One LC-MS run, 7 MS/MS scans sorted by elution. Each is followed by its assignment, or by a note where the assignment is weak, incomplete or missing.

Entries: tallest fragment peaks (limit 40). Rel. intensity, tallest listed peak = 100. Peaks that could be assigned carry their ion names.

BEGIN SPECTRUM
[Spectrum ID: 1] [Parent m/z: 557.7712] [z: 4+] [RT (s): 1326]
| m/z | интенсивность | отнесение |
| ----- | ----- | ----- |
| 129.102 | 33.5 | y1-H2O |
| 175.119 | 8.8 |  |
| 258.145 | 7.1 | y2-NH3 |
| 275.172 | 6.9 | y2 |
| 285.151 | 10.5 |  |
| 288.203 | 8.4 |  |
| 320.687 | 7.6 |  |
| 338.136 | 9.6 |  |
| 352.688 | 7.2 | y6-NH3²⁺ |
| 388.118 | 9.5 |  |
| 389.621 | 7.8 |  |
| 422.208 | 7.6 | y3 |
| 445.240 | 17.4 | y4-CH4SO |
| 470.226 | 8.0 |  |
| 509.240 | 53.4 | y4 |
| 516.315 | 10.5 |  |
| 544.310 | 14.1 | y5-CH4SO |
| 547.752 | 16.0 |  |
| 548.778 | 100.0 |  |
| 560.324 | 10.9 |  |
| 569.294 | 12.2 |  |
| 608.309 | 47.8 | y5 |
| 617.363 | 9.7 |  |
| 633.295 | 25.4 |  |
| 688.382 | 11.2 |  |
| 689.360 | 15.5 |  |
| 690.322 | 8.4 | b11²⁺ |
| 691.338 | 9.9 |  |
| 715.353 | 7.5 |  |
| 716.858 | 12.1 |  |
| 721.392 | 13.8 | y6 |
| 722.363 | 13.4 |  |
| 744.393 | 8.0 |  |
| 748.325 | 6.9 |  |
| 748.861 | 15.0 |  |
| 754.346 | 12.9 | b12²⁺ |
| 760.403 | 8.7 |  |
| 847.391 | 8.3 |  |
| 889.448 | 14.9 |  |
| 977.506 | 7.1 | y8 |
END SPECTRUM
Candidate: VKEEM[Dioxidation]VDEMKQQLVSM[Oxidation]QK
Confidence: 20%
Also possible: VKEEMVDEM[Dioxidation]KQQLVSM[Oxidation]QK (prob. 15%)
Same sequence; the site is what is uncertain.

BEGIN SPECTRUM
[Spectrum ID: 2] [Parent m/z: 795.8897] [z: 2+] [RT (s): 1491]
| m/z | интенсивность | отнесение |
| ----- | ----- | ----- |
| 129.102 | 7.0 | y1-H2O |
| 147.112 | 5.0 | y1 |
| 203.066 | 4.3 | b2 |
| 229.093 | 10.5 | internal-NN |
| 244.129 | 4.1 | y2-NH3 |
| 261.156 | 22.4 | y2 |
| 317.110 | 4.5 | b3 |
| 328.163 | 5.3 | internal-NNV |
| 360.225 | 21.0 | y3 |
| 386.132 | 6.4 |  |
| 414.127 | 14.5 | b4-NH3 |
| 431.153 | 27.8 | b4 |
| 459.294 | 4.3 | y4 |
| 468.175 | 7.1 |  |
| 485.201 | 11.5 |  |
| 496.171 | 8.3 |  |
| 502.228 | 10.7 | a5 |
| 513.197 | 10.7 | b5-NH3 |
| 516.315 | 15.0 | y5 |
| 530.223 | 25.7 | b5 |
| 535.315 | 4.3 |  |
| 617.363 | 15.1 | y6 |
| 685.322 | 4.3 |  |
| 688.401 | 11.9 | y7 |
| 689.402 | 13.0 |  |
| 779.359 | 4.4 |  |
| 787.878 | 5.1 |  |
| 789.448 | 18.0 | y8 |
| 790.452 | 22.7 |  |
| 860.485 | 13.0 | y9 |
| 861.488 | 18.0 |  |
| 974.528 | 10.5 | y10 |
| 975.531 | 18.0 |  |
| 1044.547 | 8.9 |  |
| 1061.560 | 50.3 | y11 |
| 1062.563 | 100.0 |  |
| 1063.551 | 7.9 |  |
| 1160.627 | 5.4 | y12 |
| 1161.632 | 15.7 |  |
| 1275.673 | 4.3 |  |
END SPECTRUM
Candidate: SN[Deamidated]NNVSNATATGVVNK
Confidence: 95%
Calculated monoisotopic mass: 1589.7645 Da
Explained intensity: 55%
Stretches of unproven order: S1-N2

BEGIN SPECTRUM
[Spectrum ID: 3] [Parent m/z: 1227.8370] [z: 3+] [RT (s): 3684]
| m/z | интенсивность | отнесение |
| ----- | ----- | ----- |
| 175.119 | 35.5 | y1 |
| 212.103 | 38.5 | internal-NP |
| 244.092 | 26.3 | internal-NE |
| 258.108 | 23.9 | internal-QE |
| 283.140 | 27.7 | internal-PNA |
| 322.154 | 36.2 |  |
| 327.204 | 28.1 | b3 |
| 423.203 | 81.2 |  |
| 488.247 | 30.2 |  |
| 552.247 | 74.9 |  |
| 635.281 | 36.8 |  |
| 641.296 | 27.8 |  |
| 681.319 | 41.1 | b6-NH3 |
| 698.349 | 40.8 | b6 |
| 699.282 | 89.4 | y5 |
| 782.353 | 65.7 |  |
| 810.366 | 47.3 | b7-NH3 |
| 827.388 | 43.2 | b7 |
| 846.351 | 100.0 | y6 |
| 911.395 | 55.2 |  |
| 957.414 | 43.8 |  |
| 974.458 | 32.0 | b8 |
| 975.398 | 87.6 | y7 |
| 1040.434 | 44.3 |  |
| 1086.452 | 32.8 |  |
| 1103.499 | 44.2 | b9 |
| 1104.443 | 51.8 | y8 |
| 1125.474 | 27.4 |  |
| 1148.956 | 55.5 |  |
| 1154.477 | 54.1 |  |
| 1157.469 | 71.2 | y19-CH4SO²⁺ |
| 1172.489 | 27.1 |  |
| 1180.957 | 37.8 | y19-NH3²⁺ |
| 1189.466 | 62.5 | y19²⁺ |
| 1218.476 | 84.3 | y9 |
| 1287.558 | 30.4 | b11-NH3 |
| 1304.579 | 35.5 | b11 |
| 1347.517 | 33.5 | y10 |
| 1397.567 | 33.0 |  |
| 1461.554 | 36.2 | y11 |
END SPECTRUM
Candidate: VLNENQEFESNPNATEQEM[Oxidation]NENEEFM[Dioxidation]ETMR
Confidence: 20%
Also possible: VLNENQEFESNPNATEQEM[Oxidation]NENEEFMETM[Dioxidation]R (prob. 15%)
Same sequence; the site is what is uncertain.

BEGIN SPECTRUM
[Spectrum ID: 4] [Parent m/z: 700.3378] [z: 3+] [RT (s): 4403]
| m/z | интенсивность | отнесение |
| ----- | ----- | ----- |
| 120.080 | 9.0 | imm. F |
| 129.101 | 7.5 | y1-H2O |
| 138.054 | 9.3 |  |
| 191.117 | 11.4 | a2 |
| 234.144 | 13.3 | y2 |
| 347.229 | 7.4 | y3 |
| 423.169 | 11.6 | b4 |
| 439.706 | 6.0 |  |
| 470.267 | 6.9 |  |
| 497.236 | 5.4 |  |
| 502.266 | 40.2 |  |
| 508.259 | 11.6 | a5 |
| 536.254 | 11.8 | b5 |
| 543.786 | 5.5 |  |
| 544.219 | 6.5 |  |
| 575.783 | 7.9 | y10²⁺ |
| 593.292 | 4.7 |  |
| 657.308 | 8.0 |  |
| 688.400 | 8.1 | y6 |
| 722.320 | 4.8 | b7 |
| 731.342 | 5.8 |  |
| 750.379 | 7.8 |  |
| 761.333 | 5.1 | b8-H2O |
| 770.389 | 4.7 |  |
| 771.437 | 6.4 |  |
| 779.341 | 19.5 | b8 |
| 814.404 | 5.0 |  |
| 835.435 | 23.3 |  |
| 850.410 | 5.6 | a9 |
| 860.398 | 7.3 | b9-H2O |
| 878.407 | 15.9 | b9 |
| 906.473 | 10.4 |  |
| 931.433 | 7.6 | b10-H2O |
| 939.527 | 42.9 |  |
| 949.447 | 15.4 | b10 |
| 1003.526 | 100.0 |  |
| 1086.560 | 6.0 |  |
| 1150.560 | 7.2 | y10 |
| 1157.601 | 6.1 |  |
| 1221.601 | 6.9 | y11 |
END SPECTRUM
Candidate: AFM[Oxidation]GIGEGVAMPAM[Dioxidation]NNILSK
Confidence: 30%
Also possible: AFM[Oxidation]GIGEGVAM[Dioxidation]PAMNNILSK (prob. 10%)
Same sequence; the site is what is uncertain.

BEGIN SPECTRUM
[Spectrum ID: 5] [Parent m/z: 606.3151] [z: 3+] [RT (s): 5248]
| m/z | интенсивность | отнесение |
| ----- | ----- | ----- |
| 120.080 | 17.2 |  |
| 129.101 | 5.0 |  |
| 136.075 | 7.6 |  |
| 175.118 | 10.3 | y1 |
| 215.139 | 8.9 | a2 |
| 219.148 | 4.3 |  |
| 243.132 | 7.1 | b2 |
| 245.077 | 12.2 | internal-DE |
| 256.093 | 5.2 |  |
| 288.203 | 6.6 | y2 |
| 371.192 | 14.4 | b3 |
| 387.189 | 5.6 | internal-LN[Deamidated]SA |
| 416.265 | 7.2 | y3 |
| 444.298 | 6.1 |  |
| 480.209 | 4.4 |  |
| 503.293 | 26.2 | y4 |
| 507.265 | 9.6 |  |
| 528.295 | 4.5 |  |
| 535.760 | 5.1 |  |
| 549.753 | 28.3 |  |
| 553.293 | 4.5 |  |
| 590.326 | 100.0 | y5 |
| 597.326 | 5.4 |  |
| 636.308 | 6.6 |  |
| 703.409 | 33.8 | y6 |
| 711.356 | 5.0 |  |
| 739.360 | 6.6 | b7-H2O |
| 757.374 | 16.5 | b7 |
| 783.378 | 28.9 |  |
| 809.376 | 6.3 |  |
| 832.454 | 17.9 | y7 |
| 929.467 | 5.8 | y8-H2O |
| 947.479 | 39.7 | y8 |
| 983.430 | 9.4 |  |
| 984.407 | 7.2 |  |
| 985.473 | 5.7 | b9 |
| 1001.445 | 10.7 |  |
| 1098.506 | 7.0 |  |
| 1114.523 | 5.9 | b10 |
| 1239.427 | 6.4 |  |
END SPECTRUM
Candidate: IEQLN[Deamidated]SAIDEISSQLR
Confidence: 95%
Calculated monoisotopic mass: 1815.9214 Da
Explained intensity: 63%
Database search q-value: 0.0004
Stretches of unproven order: I1-E2, L4-A7

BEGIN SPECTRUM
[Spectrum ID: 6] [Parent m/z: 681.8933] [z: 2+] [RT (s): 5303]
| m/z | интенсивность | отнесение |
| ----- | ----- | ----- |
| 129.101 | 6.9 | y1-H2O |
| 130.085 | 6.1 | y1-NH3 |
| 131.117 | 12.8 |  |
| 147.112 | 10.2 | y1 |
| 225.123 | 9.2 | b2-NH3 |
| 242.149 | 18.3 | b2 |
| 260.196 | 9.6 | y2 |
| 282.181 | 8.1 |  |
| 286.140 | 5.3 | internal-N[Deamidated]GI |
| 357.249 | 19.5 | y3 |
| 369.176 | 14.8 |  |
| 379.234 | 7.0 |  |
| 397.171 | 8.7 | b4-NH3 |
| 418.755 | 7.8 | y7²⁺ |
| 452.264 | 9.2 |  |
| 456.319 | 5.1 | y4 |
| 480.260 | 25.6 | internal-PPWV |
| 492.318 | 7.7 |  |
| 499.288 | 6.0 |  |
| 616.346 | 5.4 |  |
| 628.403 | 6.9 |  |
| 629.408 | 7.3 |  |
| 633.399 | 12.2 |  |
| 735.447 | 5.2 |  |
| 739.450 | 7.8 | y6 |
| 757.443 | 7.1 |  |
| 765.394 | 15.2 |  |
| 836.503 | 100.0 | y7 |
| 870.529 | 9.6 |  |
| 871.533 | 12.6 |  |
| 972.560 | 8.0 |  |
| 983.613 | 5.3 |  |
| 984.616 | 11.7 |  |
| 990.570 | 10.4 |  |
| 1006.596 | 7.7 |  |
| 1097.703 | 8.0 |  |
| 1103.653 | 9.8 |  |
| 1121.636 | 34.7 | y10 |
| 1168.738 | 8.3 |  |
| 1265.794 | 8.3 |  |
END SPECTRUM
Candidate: LQN[Deamidated]GIPPWVPLK
Confidence: 98%
Calculated monoisotopic mass: 1361.7707 Da
Explained intensity: 55%
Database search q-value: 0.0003
Protein: GYF domain-containing protein (KIW84_076767, A0A9D4VXE0)
Stretches of unproven order: L1-Q2, N3-I5, P7-W8

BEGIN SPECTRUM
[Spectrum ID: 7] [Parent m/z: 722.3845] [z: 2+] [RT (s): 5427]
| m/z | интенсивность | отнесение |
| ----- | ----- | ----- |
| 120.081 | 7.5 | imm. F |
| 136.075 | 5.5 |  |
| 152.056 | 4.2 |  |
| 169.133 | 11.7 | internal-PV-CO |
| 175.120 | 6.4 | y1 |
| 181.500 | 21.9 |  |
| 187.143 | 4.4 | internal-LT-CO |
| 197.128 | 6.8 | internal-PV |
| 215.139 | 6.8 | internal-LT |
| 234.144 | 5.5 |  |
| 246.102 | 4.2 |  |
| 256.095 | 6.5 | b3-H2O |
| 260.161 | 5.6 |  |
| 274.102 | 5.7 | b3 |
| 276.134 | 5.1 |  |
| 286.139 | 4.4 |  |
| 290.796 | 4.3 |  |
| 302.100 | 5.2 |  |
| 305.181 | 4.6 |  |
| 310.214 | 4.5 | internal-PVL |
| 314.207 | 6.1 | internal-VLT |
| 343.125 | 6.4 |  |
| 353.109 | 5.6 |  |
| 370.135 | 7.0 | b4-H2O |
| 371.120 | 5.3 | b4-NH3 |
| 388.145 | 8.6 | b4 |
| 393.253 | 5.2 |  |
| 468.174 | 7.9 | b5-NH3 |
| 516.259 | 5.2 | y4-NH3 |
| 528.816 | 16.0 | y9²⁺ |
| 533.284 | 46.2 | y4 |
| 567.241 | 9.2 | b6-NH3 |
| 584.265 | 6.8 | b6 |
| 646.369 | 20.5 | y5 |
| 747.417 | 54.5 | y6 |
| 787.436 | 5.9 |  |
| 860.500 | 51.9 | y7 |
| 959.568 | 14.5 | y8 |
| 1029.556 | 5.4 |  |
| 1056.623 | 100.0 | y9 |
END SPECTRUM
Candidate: N[Deamidated]GTNPVLTLPFNR
Confidence: 90%
Calculated monoisotopic mass: 1442.7518 Da
Explained intensity: 81%
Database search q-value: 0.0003
Protein: Protein ACTIVITY OF BC1 COMPLEX KINASE 3 (KIW84_034991, A0A9D4Y2G7)
Stretches of unproven order: N1-T3, P10-N12

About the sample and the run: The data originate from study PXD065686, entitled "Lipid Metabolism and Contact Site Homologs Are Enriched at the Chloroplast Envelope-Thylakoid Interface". Sample origin: Lathyrus oleraceus. The enzyme used for digestion was trypsin. Acquisition was done on Orbitrap Eclipse.